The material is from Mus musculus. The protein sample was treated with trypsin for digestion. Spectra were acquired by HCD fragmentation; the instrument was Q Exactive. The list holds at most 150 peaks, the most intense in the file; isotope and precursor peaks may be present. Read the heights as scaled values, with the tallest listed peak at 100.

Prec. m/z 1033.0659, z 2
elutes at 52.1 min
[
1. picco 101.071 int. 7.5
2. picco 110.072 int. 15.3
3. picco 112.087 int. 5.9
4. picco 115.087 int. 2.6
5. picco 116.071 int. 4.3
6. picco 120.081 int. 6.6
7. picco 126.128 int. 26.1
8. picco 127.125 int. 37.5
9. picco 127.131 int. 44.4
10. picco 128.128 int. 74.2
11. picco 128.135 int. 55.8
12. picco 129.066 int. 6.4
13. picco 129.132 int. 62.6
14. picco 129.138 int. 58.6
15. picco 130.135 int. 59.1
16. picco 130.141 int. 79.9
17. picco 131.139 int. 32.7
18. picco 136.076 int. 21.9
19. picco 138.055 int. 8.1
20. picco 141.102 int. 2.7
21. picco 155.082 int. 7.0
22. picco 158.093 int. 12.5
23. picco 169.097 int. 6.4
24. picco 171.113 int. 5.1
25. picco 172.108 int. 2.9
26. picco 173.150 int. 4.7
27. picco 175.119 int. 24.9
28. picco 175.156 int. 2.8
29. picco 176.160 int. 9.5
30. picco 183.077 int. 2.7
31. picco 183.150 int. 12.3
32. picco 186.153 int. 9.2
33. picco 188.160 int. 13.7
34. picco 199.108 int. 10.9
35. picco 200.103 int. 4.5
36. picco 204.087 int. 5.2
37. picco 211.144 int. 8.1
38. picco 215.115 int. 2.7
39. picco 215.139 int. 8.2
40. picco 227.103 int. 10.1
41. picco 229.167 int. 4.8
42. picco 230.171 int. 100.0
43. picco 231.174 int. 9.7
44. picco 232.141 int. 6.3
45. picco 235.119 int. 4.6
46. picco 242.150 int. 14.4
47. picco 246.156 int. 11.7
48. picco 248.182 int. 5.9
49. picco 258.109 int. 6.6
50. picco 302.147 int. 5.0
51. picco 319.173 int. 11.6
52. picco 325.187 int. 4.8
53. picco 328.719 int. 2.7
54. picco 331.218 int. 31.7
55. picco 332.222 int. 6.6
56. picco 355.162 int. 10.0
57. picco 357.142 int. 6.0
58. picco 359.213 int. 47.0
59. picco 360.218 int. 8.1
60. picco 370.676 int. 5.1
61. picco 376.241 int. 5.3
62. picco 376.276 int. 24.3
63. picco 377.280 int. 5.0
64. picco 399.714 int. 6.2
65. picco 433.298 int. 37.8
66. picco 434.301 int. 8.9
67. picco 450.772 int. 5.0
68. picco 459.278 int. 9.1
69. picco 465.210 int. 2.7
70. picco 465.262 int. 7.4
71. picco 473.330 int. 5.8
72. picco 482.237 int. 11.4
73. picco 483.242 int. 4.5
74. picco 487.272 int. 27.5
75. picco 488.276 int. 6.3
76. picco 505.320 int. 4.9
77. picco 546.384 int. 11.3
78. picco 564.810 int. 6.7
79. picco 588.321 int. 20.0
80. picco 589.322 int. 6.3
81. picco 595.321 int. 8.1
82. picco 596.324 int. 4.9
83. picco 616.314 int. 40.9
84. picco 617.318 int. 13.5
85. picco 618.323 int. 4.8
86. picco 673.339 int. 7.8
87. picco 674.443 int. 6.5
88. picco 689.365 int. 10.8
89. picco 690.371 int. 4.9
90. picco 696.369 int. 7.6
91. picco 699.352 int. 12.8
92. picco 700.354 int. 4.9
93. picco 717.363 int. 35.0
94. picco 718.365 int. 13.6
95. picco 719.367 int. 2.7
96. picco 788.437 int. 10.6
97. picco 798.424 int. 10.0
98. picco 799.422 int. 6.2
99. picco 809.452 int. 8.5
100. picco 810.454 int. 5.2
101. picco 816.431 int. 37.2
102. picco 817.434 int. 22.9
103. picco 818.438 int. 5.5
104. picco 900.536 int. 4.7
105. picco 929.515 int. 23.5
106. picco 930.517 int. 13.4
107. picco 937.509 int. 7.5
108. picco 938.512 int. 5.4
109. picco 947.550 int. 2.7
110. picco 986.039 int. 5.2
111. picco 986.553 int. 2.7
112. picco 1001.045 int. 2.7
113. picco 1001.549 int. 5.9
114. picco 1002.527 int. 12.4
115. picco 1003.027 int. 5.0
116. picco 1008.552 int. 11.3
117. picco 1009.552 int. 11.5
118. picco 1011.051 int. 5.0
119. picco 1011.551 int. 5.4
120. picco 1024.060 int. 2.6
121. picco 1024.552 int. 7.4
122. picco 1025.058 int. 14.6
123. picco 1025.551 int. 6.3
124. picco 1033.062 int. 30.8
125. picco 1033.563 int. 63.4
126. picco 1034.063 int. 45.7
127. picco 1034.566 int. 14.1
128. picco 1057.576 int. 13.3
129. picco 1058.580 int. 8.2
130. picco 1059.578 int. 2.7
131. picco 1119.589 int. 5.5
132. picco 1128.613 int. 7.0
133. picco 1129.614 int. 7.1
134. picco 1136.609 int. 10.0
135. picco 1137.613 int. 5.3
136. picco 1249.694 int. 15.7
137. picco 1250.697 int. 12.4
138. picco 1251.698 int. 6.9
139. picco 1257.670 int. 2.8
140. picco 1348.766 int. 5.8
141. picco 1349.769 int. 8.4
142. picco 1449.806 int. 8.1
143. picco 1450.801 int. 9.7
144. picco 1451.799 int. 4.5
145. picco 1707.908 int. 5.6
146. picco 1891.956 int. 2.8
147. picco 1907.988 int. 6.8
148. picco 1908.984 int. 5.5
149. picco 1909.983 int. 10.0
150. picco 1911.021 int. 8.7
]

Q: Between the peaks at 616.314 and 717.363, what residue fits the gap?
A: Subtraction gives 101.049, which matches the residue mass of threonine (T) (101.048).

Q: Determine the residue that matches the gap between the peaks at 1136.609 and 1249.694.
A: The distance between the peaks is 113.085, which fits the residue mass of leucine or isoleucine (L/I), 113.084.

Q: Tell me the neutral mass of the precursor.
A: Taking the proton mass 1.00728 off the m/z and then multiplying by 2 gives 2064.117 Da.

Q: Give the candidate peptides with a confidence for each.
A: [TMT6plex]-EQETVLQAQLTLYSGR
Confidence in the match: high

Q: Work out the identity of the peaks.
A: 101.071 = imm(Q); 112.087 = imm(R-NH3); 126.128 = reporter ion; 127.125 = reporter ion; 127.131 = reporter ion; 128.128 = reporter ion; 128.135 = reporter ion; 129.132 = reporter ion; 129.138 = reporter ion; 130.135 = reporter ion; 130.141 = reporter ion; 131.139 = reporter ion; 136.076 = imm(Y); 158.093 = y1-NH3; 172.108 = QA-CO internal; 175.119 = y1; 200.103 = QA internal; 215.115 = y2-NH3; 215.139 = LT internal; 230.171 = tag ion; 231.174 = tag ion isotope; 232.141 = y2; 242.150 = LQ internal; 258.109 = QE internal; 302.147 = y3-NH3; 319.173 = y3; 331.218 = a1; 332.222 = a1 isotope; 359.213 = b1; 360.218 = b1 isotope; 459.278 = a2; 465.210 = y4-NH3; 482.237 = y4; 483.242 = y4 isotope; 487.272 = b2; 488.276 = b2 isotope; 588.321 = a3; 589.322 = a3 isotope; 595.321 = y5; 596.324 = y5 isotope; 616.314 = b3; 617.318 = b3 isotope; 618.323 = b3 2nd isotope; 689.365 = a4; 690.371 = a4 isotope; 696.369 = y6; 699.352 = b4-H2O; 700.354 = b4-H2O isotope; 717.363 = b4; 718.365 = b4 isotope; 719.367 = b4 2nd isotope; 788.437 = a5; 798.424 = b5-H2O; 799.422 = b5-H2O isotope; 809.452 = y7; 810.454 = y7 isotope; 816.431 = b5; 817.434 = b5 isotope; 818.438 = b5 2nd isotope; 929.515 = b6; 930.517 = b6 isotope; 937.509 = y8; 938.512 = y8 isotope; 1008.552 = y9; 1009.552 = y9 isotope; 1024.060 = precursor-H2O++; 1024.552 = precursor-NH3++; 1025.058 = precursor-NH3++ isotope; 1025.551 = precursor-NH3++ 2nd isotope; 1033.062 = precursor++; 1033.563 = precursor++ isotope; 1034.063 = precursor++ 2nd isotope; 1034.566 = precursor++ 3rd isotope; 1057.576 = b7; 1058.580 = b7 isotope; 1059.578 = b7 2nd isotope; 1119.589 = y10-NH3; 1128.613 = b8; 1129.614 = b8 isotope; 1136.609 = y10; 1137.613 = y10 isotope; 1249.694 = y11; 1250.697 = y11 isotope; 1251.698 = y11 2nd isotope; 1348.766 = y12; 1349.769 = y12 isotope; 1449.806 = y13; 1450.801 = y13 isotope; 1451.799 = y13 2nd isotope